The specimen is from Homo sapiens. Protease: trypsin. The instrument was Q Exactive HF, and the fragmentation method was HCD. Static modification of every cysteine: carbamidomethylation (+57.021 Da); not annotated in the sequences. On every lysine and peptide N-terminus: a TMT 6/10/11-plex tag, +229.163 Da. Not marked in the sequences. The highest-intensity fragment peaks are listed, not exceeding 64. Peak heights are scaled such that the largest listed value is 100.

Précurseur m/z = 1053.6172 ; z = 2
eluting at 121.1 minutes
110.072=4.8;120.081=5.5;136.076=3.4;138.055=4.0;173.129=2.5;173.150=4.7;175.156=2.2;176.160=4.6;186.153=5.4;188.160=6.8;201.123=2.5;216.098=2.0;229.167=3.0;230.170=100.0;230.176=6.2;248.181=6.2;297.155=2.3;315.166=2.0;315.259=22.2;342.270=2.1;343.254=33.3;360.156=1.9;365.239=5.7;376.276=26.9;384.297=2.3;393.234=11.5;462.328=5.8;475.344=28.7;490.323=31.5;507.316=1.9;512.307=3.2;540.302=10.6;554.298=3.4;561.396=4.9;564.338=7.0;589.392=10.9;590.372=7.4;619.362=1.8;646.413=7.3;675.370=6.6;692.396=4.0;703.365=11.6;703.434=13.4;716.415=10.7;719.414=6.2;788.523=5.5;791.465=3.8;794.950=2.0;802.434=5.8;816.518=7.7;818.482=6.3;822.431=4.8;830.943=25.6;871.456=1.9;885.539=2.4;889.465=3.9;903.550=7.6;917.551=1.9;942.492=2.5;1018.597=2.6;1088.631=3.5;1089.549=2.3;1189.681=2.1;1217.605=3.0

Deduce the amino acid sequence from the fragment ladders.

Precursor record: m/z 1053.6172 | charge 2+ | neutral mass 2105.220 Da.

y fragments, read from the C-terminus, starting with one water and one proton (19.018):
y1 376.276: +357.258 = K(+229.16)
y2 475.344: +99.068 = V
y3 590.372: +115.028 = D
y4 719.414: +129.042 = E
y5 818.482: +99.068 = V
y6 917.551: +99.069 = V
y7 1018.597: +101.046 = T
Going from the last y ion to the whole peptide (MH+): 1087.63 = a gap (residues unknown)

With a proton (1.007) as the starting point, the b ladder from the N-terminus reads:
b1 343.254: +342.247 = L/I with the terminal +229.16
b2 490.323: +147.069 = F
b3 589.392: +99.069 = V
b4 646.413: +57.021 = G
b5 703.434: +57.021 = G
b6 816.518: +113.084 = L/I
b7 903.550: +87.032 = S
b9 1088.631: +185.081 = perhaps A + N, or G + Q (order unknown)
b10 1189.681: +101.050 = T

Result: LFVGGLS(185.081 Da)TVVEDVK, incomplete where a mass is shown. Each L may be isoleucine.

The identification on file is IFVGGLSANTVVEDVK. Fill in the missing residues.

185.081: AN, 185.080 by calculation
Its calculated mass is 2105.214 Da, and the precursor gives 2105.220.

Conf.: 99%
Peak annotations: 120.081 -> immonium F; 173.129 -> LS-CO internal; 201.123 -> LS internal; 216.098 -> NT internal; 230.170 -> tag ion; 297.155 -> NTV-H2O internal; 315.166 -> NTV internal; 315.259 -> a1; 343.254 -> b1; 376.276 -> y1; 462.328 -> a2; 475.344 -> y2; 490.323 -> b2; 561.396 -> a3; 589.392 -> b3; 590.372 -> y3; 646.413 -> b4; 703.434 -> b5; 719.414 -> y4; 788.523 -> a6; 816.518 -> b6; 818.482 -> y5; 885.539 -> b7-H2O; 903.550 -> b7; 917.551 -> y6; 1018.597 -> y7; 1088.631 -> b9; 1189.681 -> b10